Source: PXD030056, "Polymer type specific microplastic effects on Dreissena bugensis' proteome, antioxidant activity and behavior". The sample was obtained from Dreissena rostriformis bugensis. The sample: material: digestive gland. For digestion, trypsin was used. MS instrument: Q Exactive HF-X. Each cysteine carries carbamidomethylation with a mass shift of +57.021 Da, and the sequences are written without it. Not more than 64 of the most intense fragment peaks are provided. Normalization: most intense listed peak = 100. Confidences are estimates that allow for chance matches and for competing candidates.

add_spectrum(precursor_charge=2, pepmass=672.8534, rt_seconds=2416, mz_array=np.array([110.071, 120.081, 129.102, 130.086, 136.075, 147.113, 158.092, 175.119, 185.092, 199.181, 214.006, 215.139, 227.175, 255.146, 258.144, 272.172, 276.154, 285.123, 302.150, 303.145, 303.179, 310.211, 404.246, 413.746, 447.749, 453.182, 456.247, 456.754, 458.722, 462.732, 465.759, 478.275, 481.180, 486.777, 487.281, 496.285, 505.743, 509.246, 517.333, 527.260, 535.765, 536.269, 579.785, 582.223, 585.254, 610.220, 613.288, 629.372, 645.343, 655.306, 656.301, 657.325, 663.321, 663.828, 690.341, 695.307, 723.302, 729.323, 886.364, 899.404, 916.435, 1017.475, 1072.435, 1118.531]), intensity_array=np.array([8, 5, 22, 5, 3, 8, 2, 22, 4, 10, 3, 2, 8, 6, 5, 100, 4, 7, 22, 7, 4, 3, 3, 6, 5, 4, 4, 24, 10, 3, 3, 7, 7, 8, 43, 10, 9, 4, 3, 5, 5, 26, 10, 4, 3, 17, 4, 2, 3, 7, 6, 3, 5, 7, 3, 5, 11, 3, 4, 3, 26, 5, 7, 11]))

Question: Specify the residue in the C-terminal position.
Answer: Arginine, R.

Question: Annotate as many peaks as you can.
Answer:
mz,ion
158.092,y1-NH3
175.119,y1
199.181,a2
227.175,b2
310.211,b3-H2O
458.722,y7++
509.246,y8++
690.341,y5
899.404,y7-NH3
916.435,y7
1017.475,y8
1118.531,y9

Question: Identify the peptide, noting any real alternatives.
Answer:
#1 LLTTPEEEKER - 0.99

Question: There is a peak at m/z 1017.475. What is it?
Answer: The identity of the m/z 1017.475 peak is y8: the last 8 residues (TPEEEKER), charge 1+.

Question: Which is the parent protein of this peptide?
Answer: Dynein regulatory complex protein 10 (DPMN_006841, A0A9D4MVC8, Dreissena polymorpha), residues 272 to 282.

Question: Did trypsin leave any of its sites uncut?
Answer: 1 missed: after K9.